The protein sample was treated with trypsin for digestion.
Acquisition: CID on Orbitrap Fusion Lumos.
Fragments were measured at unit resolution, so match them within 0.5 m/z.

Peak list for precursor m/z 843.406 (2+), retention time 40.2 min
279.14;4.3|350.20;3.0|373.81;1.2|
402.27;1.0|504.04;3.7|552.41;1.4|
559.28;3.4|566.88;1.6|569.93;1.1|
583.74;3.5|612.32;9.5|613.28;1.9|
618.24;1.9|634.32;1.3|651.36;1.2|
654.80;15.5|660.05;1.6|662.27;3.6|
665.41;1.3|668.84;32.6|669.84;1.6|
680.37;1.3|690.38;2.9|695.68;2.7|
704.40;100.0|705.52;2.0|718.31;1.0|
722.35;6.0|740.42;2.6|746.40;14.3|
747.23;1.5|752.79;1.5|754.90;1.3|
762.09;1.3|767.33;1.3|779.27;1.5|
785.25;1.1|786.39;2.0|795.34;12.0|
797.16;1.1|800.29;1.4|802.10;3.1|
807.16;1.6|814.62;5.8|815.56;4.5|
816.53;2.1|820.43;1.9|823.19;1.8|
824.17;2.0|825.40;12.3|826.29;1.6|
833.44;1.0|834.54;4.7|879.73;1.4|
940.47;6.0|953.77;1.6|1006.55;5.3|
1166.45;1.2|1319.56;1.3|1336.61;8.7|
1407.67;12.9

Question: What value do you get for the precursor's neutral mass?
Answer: Using (m/z − 1.00728) × 2, the mass is 1684.797 Da.

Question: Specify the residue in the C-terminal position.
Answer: Y (tyrosine).

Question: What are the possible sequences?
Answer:
1) (+229.16)-HHNQPYC(+57.02)GIAPY - 0.99

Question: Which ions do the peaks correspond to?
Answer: 279.14 is y2; 350.20 is y3; 940.47 is y8; 746.40 is b4; 1006.55 is b6; 583.74 is b7^2; 612.32 is b8^2; 1336.61 is b9; 668.84 is b9^2; 1407.67 is b10; 704.40 is b10^2; 662.27 is y6-H2O; 825.40 is b5-H2O; 834.54 is p-H2O^2; 747.23 is b4 13C; 826.29 is b5-H2O 13C

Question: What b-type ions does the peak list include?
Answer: b4, b6, b7, b8, b9 and b10.